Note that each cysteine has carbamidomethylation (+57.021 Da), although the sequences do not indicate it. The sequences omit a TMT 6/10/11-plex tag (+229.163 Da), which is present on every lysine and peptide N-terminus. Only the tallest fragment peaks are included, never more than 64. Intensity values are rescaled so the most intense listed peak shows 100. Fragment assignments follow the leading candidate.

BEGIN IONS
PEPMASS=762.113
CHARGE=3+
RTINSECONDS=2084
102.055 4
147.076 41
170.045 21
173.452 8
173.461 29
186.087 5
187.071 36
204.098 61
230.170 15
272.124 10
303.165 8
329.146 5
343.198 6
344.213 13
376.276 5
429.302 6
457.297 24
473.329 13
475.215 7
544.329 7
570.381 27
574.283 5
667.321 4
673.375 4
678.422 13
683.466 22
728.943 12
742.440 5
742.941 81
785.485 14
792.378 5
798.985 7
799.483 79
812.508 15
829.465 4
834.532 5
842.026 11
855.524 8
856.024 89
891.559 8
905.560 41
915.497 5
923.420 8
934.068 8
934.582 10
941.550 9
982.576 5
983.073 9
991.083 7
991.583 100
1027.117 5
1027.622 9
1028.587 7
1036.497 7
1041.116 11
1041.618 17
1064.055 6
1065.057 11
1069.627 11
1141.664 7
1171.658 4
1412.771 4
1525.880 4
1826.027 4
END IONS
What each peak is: 991.583 [b14++], 856.024 [b11++], 742.941 [b9++], 799.483 [b10++], 204.098 [y2], 905.560 [b12++], 147.076 [y1], 187.071 [y2-NH3], 570.381 [b3], 457.297 [b2], 683.466 [b4], 1041.618 [b15++ isotope], 230.170 [whole tag], 812.508 [b5], 344.213 [b1], 678.422 [b8++], 1069.627 [b16++], 1041.116 [b15++], 272.124 [int(VGD)], 983.073 [b14-NH3++], 941.550 [b6], 303.165 [y3], 934.068 [b13++], 544.329 [int(EGK)], 475.215 [y5], 429.302 [a2], 574.283 [y6], 186.087 [y2-H2O], 982.576 [b14-H2O++], 329.146 [int(GDVG)], 102.055 [immonium E], 673.375 [int(EEGK)]
Likeliest peptide: NIILEEGKEILVGDVGQ
Assignment confidence: high
Formula: C96[13C]8H176N22[15N]2O32
Backbone bonds with an ion: 15 of 16
Organism: Homo sapiens
Neutral mass: 2283.317 Da
Specificity: one end was not made by the enzyme
Order taken from the database: G7-K8

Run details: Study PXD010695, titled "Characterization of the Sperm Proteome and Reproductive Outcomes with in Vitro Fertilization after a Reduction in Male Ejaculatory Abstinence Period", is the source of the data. In terms of species, the sample is from Homo sapiens. Experimental condition: material: sperm from semen; clinical group: normal. Proteins were subjected to digestion with trypsin. MS2 spectra: HCD, acquired on Orbitrap Fusion.